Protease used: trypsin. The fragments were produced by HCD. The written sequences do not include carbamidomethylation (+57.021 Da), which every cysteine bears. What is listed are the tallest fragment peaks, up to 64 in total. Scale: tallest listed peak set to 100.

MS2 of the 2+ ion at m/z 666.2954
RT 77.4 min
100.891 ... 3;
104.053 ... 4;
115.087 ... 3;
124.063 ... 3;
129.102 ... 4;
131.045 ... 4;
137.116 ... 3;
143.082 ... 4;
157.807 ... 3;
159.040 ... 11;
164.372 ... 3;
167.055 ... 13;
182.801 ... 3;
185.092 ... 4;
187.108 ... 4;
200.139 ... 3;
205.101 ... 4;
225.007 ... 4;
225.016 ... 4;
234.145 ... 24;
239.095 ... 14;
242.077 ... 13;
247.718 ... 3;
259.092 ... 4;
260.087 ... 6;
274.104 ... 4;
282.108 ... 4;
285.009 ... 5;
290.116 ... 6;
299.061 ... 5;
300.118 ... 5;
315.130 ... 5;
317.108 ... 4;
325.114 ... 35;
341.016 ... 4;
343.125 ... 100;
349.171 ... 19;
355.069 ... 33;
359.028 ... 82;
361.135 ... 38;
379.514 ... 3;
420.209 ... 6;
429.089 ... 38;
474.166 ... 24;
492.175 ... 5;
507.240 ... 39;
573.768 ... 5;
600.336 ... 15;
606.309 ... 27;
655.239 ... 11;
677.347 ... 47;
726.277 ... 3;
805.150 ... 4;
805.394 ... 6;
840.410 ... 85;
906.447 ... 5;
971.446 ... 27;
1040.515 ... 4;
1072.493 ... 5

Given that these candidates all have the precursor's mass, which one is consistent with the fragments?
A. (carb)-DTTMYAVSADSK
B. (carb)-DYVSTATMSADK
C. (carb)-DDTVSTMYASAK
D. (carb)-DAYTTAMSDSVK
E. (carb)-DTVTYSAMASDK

A

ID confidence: 0.99
Annotation: 343.125: b3-H2O, 840.410: y8, 677.347: y7, 507.240: y5, 361.135: b3, 606.309: y6, 971.446: y9, 474.166: b4-H2O, 234.145: y2, 349.171: y3, 242.077: b2-H2O, 655.239: b5, 159.040: b1, 260.087: b2, 420.209: y4, 492.175: b4, 1072.493: y10, 129.102: y1-H2O, 187.108: VS internal, 131.045: a1, 274.104: SAD internal, 104.053: immonium M, 726.277: b6